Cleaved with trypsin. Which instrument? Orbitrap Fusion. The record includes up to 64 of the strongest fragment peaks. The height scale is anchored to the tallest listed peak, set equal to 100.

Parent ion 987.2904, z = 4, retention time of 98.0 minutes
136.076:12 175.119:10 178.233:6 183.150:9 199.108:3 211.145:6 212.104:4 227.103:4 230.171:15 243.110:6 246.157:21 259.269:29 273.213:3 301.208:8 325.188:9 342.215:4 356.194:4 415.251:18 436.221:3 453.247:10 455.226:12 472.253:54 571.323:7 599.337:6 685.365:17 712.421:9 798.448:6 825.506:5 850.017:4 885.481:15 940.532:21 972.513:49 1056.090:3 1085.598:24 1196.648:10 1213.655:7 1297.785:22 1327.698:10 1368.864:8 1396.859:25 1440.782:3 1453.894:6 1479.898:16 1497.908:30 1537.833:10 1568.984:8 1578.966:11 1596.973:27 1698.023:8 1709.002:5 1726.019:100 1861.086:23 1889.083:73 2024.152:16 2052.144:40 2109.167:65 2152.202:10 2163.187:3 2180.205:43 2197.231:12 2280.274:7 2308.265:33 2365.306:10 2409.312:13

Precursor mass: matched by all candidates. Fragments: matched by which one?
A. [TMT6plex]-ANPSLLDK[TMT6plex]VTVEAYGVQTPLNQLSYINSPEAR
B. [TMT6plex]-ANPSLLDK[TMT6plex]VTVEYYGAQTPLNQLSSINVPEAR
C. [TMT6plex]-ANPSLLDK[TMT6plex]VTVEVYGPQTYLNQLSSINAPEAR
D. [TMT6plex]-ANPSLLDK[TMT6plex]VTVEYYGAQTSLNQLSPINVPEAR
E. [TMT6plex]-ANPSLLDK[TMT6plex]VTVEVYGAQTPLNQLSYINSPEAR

Answer: B
A count of matched b and y ions gives 14 for A, 30 for B, 14 for C, 24 for D and 14 for E.

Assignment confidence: near certain
Annotated peaks:
175.12 → y(1)+
246.16 → y(2)+
472.25 → y(4)+
571.32 → y(5)+
685.37 → y(6)+
798.45 → y(7)+
885.48 → y(8)+
972.51 → y(9)+
1085.60 → y(10)+
1213.66 → y(11)+
1327.70 → y(12)+
1440.78 → y(13)+
1537.83 → y(14)+
301.21 → b(1)+
415.25 → b(2)+
599.34 → b(4)+
712.42 → b(5)+
825.51 → b(6)+
940.53 → b(7)+
1297.79 → b(8)+
1396.86 → b(9)+
1497.91 → b(10)+
1596.97 → b(11)+
1726.02 → b(12)+
1889.08 → b(13)+
2052.14 → b(14)+
2109.17 → b(15)+
2180.21 → b(16)+
2308.27 → b(17)+
2409.31 → b(18)+
455.23 → y(4)-NH3+
1479.90 → b(10)-H2O+
1578.97 → b(11)-H2O+
1709.00 → b(12)-NH3+
2163.19 → b(16)-NH3+
273.21 → a(1)+
1368.86 → a(9)+
1568.98 → a(11)+
1698.02 → a(12)+
1861.09 → a(13)+
2024.15 → a(14)+
2152.20 → a(16)+
2280.27 → a(17)+
183.15 → internal PL-CO
199.11 → internal TP
211.15 → internal PL
212.10 → internal NP
227.10 → internal PE
243.11 → internal NQ
325.19 → internal PLN
356.19 → internal LNQ
453.25 → internal PLNQ
136.08 → immonium Y
230.17 → intact tag